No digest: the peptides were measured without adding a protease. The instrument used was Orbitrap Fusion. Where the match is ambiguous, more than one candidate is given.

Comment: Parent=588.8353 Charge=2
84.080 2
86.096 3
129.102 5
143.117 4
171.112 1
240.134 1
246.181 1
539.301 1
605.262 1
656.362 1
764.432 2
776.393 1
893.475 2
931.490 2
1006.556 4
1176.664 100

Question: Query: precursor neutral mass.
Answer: Taking the proton mass 1.00728 off the m/z and then multiplying by 2 gives 1175.656 Da.

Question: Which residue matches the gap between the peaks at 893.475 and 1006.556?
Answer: Taking the difference yields 113.081, in agreement with leucine or isoleucine (L/I), residue mass 113.084.

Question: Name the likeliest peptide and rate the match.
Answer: GLLEKDFQKV, probability 0.99

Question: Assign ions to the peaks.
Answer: 84.080 -> imm K-17; 86.096 -> imm L/I; 143.117 -> a2; 171.112 -> b2; 246.181 -> y2; 656.362 -> b6; 764.432 -> y6; 893.475 -> y7; 931.490 -> b8; 1006.556 -> y8; 1176.664 -> p

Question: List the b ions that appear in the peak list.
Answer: b2, b6 and b8.

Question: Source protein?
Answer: Serine hydroxymethyltransferase, cytosolic (SHMT1, P34896), residues 412 to 421.